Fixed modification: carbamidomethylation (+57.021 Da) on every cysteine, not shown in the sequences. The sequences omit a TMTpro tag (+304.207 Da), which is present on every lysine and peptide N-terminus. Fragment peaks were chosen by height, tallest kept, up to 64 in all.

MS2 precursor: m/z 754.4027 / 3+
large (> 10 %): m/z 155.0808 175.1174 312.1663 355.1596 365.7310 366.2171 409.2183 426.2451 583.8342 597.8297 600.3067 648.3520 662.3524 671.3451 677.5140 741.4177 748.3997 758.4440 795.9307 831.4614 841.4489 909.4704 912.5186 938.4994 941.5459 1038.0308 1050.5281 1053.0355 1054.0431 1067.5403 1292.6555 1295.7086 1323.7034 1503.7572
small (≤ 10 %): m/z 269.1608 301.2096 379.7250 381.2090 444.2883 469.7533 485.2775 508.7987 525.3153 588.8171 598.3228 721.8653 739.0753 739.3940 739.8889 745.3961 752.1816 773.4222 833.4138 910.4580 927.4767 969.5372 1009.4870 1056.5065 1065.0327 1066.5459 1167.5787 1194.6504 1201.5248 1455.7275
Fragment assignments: 175.1174 = y(1), 426.2451 = y(4), 600.3067 = y(6), 671.3451 = y(7), 841.4489 = y(9), 938.4994 = y(10), 469.7533 = y(10)^2, 1067.5403 = y(11), 1292.6555 = y(13), 1503.7572 = y(16), 758.4440 = b(4), 379.7250 = b(4)^2, 912.5186 = b(6), 969.5372 = b(7), 485.2775 = b(7)^2, 1194.6504 = b(9), 597.8297 = b(9)^2, 1323.7034 = b(10), 662.3524 = b(10)^2, 739.3940 = b(12)^2, 795.9307 = b(13)^2, 831.4614 = b(14)^2, 312.1663 = y(3)-NH3, 409.2183 = y(4)-NH3, 1050.5281 = y(11)-NH3, 741.4177 = b(4)-NH3, 588.8171 = b(9)-H2O^2, 909.4704 = b(16)-H2O^2, 941.5459 = a(7), 748.3997 = precursor-H2O^3, 155.0808 = internal-PG, 355.1596 = internal-PQE, 739.8889 = b(12)^2 iso1
Assignment: RPAEPGGPQEPGLASSPPGR
P(correct): 99%
PTMs: only the fixed ones
Elemental formula: C91[13C]7H158N28[15N]2O31
Monoisotopic mass: 2260.1885 Da
Share of listed intensity explained: 68%
Bond coverage: 11 of 19

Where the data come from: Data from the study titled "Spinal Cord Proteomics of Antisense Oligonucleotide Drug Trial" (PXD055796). Biological source: Homo sapiens. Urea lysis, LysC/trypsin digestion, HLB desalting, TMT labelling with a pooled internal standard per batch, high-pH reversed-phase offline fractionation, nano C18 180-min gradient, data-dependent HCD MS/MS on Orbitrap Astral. The sample: run type: fraction series; material: spinal cord tissue; extract: high-pH reversed-phase peptide fraction; fraction: 54. The proteins underwent trypsin digestion. The spectra come from Orbitrap Astral, and fragmentation was by HCD.